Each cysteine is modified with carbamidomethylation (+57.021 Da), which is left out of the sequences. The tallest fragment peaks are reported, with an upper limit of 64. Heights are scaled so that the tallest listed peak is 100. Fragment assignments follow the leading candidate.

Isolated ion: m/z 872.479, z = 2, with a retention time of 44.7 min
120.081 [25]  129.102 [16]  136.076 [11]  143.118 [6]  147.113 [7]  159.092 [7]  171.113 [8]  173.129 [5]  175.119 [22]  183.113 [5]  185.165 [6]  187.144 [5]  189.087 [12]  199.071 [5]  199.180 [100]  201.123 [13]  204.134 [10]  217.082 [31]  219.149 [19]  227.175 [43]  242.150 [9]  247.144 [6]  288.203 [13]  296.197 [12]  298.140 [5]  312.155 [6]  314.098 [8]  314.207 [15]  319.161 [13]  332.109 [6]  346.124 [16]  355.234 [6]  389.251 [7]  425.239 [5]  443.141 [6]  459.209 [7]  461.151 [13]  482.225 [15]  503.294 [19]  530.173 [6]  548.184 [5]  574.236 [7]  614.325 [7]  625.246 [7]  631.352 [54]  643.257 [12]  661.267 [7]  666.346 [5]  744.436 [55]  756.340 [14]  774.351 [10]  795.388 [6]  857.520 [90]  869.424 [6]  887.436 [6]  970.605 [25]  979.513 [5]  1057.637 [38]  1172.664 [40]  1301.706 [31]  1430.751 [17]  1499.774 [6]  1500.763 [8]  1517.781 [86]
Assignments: 175.119 is y1 +R, 288.203 is y2 +L, 389.251 is y3 +T, 503.294 is y4 +N, 631.352 is y5 +Q, 744.436 is y6 +I, 857.520 is y7 +L, 970.605 is y8 +I, 1057.637 is y9 +S, 1172.664 is y10 +D, 1301.706 is y11 +E, 1430.751 is y12 +E, 1517.781 is y13 +S, 227.175 is b2 +II, 314.207 is b3 +S, 774.351 is b7, 887.436 is b8 +I, 614.325 is y5-17, 1499.774 is y13-18, 1500.763 is y13-17, 296.197 is b3-18, 425.239 is b4-18, 756.340 is b7-18, 869.424 is b8-18, 199.180 is a2, 173.129 is internal-IS-28, 183.113 is internal-IS-18, 189.087 is internal-SE-28, 199.071 is internal-SE-18, 201.123 is internal-IS, 217.082 is internal-SE, 242.150 is internal-IQ, 314.098 is internal-EDS-18, 332.109 is internal-EDS, 346.124 is internal-SEE, 355.234 is internal-LIQ, 459.209 is internal-ISEE, 461.151 is internal-SEED
Leading candidate: IISEEDSILIQNTLR (prob. 0.99)
PTMs: none; Elemental formula: C75H130N20O27; Monoisotopic mass: 1742.9414 Da; Matched intensity: 79%; Backbone bonds with an ion: 13 of 14; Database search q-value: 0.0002; Organism: Acetivibrio thermocellus; Precursor neutral mass: 1742.943 Da; Stretches of unproven order: none

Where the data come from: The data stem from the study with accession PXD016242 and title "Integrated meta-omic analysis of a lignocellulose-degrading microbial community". Experimental condition: organism: SEM1b microbial consortium (Ruminiclostridium thermocellum, Coprothermobacter proteolyticus, Methanothermobacter thermautotrophicus and others); material: cells from culture; medium: spruce cellulose medium; time: 23 h. The enzyme used for digestion was trypsin. For these measurements the instrument was Q Exactive and fragmentation was done by HCD.